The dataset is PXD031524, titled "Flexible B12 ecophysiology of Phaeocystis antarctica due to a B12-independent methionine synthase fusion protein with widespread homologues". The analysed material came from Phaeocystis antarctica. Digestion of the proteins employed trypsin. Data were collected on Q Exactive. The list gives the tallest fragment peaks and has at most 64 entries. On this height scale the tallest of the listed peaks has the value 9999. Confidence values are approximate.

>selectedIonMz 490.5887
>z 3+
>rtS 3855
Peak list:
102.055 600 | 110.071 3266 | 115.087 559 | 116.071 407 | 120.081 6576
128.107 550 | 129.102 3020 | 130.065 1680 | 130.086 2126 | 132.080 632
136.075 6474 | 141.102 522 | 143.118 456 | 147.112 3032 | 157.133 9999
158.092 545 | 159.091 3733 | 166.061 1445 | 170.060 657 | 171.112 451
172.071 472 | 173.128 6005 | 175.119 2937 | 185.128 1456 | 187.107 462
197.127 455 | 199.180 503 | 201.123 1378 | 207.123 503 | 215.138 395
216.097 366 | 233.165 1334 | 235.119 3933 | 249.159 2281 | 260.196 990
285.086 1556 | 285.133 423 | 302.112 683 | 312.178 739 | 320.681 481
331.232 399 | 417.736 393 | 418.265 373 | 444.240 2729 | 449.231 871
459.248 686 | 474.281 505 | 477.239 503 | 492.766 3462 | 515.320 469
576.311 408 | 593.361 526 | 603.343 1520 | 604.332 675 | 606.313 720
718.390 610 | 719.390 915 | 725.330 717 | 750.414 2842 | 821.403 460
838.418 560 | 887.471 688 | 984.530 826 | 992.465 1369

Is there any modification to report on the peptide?
No modification to report.

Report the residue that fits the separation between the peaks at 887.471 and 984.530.
The step is 97.059; proline (P) has residue mass 97.053 and matches it.

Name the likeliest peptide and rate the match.
AIWDPHFGQSAIK
Confidence in the match: 99%
Not ruled out: none

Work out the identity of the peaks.
y1 = 147.11 | y2 = 260.20 | y3 = 331.23 | y4 = 418.27 | y6 = 603.34 | y7 = 750.41 | y8 = 887.47 | y8²⁺ = 444.24 | y9 = 984.53 | y9²⁺ = 492.77 | b2 = 185.13 | y1-H2O = 129.10 | y1-NH3 = 130.09 | y4-NH3²⁺ = 201.12 | a2 = 157.13 | internal PH-CO = 207.12 | internal QS = 216.10 | internal PH = 235.12 | internal HF = 285.13 | internal WD = 302.11 | immonium H = 110.07 | immonium F = 120.08 | immonium W = 159.09

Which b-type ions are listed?
b2.

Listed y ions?
y1, y2, y3, y4, y6, y7, y8 and y9.

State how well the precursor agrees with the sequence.
The computed m/z is 490.5894; the error is therefore -1.4 ppm.